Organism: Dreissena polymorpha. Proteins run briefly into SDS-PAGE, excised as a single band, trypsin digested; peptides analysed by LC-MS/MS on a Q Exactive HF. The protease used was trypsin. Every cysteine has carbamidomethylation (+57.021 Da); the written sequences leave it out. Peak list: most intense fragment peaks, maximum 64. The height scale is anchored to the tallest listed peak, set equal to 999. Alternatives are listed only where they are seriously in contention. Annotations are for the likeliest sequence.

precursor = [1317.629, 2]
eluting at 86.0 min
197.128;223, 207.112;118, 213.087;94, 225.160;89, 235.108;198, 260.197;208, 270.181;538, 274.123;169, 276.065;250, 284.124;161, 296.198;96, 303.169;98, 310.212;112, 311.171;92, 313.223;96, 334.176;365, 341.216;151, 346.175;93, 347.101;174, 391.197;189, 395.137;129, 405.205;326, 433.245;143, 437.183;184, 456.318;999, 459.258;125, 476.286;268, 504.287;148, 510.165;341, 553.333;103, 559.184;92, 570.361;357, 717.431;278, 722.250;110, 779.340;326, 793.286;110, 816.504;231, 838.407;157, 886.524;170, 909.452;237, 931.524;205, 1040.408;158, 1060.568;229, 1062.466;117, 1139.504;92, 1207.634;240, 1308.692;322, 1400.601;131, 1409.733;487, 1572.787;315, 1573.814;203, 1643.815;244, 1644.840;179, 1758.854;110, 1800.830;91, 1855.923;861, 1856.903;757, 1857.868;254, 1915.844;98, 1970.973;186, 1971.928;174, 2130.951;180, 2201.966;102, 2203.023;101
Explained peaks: 260.20: y2 +IK; 456.32: y4 +PV; 570.36: y5 +N; 717.43: y6 +F; 816.50: y7 +V; 931.52: y8 +D; 1060.57: y9 +E; 1207.63: y10 +F; 1308.69: y11 +T; 1409.73: y12 +T; 1572.79: y13 +Y; 1643.82: y14 +A; 1758.85: y15 +D; 1855.92: y16 +P; 1970.97: y17 +D; 2130.95: y18 +C; 270.18: b3 +VGI; 433.25: b4 +Y; 504.29: b5 +A; 779.34: b7 +CD; 1062.47: b10 +PDA; 553.33: y5-NH3; 476.29: a5; 197.13: internal PV; 207.11: internal YA-CO; 213.09: internal DP; 235.11: internal YA; 276.07: internal CD; 284.12: internal PDA; 310.21: internal PVI; 311.17: internal NPV; 334.18: internal GIY; 347.10: internal ACD; 395.14: internal YAC; 510.17: internal YACD
Likeliest peptide: VGIYACDPDAYTTFEDVFNPVIK (near certain)
Mods: only the fixed ones
Chemical formula: C121H176N26O38S
Theoretical neutral mass: 2633.2360 Da
Explained intensity: 66%
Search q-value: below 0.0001
Protein's organism: Dreissena polymorpha
Residues the ladder does not order: V1-I3, P20-V21, I22-K23